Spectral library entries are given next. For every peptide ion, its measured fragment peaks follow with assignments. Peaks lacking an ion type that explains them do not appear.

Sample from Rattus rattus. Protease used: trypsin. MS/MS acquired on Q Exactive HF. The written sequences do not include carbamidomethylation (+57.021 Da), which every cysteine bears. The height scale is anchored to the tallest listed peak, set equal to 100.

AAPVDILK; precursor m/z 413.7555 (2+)
1. 70.066 100 immonium P
2. 72.081 4 immonium V
3. 84.081 20 immonium K-NH3
4. 86.097 34 immonium L/I
5. 115.087 71 a2
6. 129.102 21 y1-H2O
7. 130.086 20 y1-NH3
8. 143.081 25 b2
9. 147.113 28 y1
10. 169.133 38 int. PV-CO
11. 197.128 13 int. PV
12. 199.181 1 int. IL-CO
13. 201.123 6 int. DI-CO
14. 227.175 1 int. IL
15. 229.118 9 int. DI
16. 242.185 3 y2-H2O
17. 260.197 18 y2
18. 312.155 60 int. PVD
19. 328.186 10 int. VDI
20. 342.203 2 int. DIL
21. 342.718 31 y6^2
22. 373.281 8 y3
23. 425.239 25 int. PVDI
24. 441.272 2 int. VDIL
25. 471.284 2 y4-NH3
26. 488.307 18 y4
27. 538.322 3 int. PVDIL
28. 587.376 20 y5
29. 684.429 9 y6
Confidence in the match: near certain

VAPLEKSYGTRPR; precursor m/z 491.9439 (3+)
1. 102.055 10 immonium E
2. 136.075 9 immonium Y
3. 143.118 58 a2
4. 171.113 13 b2
5. 175.119 17 y1
6. 183.149 74 int. PL-CO
7. 211.144 18 int. PL
8. 272.171 12 y2
9. 418.723 22 y7^2
10. 435.240 52 y11^3
11. 474.256 21 y8-NH3^2
12. 482.770 54 y8^2
13. 538.284 23 y9-H2O^2
14. 547.291 93 y9^2
15. 569.314 14 y5-NH3
16. 603.833 100 y10^2
17. 652.359 60 y11^2
18. 687.880 10 y12^2
19. 819.413 17 y7-NH3
20. 836.431 16 y7
Confidence in the match: near certain